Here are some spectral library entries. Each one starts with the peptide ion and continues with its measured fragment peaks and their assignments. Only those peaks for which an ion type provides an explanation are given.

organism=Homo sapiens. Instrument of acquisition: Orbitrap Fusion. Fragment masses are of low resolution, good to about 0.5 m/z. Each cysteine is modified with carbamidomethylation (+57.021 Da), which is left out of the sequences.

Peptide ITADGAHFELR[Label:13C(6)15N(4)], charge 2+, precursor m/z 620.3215
120.1 12 "F immonium"
185.1 52 "y1"
187.1 66 "a2"
197.1 41 "b2-18"
215.1 28 "b2"
268.1 13 "b3-18"
298.2 65 "y2"
356.2 41 "y5^2"
391.6 11 "y6^2"
420.3 56 "y7^2"
427.1 17 "y3"
477.7 44 "y8^2"
513.3 48 "y9^2"
528.2 8 "b10^2"
563.6 45 "y10^2"
574.3 54 "y4"
575.3 13 "y4 13C"
638.3 7 "a7"
711.3 51 "y5"
712.3 19 "y5 13C"
782.4 15 "y6"
839.4 81 "y7"
840.3 29 "y7 13C"
954.4 67 "y8"
955.4 34 "y8 13C"
1025.5 100 "y9"
1026.5 57 "y9 13C"
1126.5 48 "y10"
1127.5 30 "y10 13C"
How sure: 99%

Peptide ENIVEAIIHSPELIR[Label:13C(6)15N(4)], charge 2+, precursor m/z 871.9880
185.1 18 "y1"
226.0 16 "b2-18"
244.1 62 "b2"
339.1 18 "b3-18"
357.1 41 "b3"
358.1 9 "b3 13C"
411.2 14 "y3"
431.3 7 "y7^2"
438.2 9 "b4-18"
456.2 13 "b4"
540.3 7 "y4"
557.2 7 "a5"
567.3 7 "b5-18"
580.0 9 "y10^2"
585.3 8 "b5"
637.4 28 "y5"
656.3 24 "b6"
657.3 8 "b6 13C"
694.1 14 "y12^2"
724.4 48 "y6"
725.4 13 "y6 13C"
769.4 11 "b7"
843.4 8 "y7-18"
861.4 100 "y7"
862.6 38 "y7 13C"
974.5 85 "y8"
975.5 36 "y8 13C"
1087.6 43 "y9"
1088.6 20 "y9 13C"
1158.6 49 "y10"
1159.6 24 "y10 13C"
1186.5 17 "b11-17"
1287.6 69 "y11"
1288.7 44 "y11 13C"
1386.7 33 "y12"
1387.7 26 "y12 13C"
How sure: 99%